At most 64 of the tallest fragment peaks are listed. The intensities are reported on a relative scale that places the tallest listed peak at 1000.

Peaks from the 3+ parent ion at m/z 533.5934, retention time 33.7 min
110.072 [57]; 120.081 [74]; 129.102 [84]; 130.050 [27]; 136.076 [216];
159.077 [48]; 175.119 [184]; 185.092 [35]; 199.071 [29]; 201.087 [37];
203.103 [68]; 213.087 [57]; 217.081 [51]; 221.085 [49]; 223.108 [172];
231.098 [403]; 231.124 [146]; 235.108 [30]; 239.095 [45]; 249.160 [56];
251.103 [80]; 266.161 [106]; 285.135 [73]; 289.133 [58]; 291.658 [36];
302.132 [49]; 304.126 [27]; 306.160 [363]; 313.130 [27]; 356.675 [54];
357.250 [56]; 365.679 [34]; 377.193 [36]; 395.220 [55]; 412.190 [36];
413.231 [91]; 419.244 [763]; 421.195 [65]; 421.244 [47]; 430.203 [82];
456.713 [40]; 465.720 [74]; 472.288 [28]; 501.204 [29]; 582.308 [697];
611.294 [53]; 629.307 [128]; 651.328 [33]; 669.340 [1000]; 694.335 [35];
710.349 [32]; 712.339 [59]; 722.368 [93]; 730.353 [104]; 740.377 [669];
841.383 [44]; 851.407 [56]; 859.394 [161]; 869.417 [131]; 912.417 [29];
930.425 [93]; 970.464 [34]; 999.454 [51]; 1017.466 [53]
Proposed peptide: KHFSETEASYIMR
Confidence in the match: firm
Chemical formula: C70H107N19O22S | Theoretical neutral mass: 1597.7559 Da | Mass error: +1.6 ppm | Intensity explained: 90% | Cleavages seen: 10 of 12 | From protein: Ribosomal protein S6 kinase alpha-5 (RPS6KA5, O75582) | Order taken from the database: K1-H2, S4-E5
Ions assigned: imm. H at 110.072, imm. F at 120.081, imm. Y at 136.076, internal AS at 159.077, y1 at 175.119, internal SE-H2O at 199.071, internal EA at 201.087, internal ET-CO at 203.103, internal ET-H2O at 213.087, internal SE at 217.081, internal SY-CO at 223.108, internal ET at 231.098, internal FS at 235.108, internal SY at 251.103, b2 at 266.161, internal HF at 285.135, y2-NH3 at 289.133, y4++ at 291.658, internal TEA at 302.132, y2 at 306.160, b6-H2O++ at 356.675, b6++ at 365.679, b3-H2O at 395.220, b3 at 413.231, y3 at 419.244, b7-H2O++ at 421.195, b7++ at 430.203, b8-H2O++ at 456.713, b8++ at 465.720, y4 at 582.308, b5-H2O at 611.294, b5 at 629.307, y5-H2O at 651.328, y5 at 669.340, b6-H2O at 712.339, y6-H2O at 722.368, b6 at 730.353, y6 at 740.377, b7-H2O at 841.383, y7-H2O at 851.407, b7 at 859.394, y7 at 869.417, b8-H2O at 912.417, b8 at 930.425, y8 at 970.464, b9-H2O at 999.454, b9 at 1017.466

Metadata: Organism of origin: Homo sapiens. The enzyme used for digestion was trypsin. The data were collected using HCD fragmentation.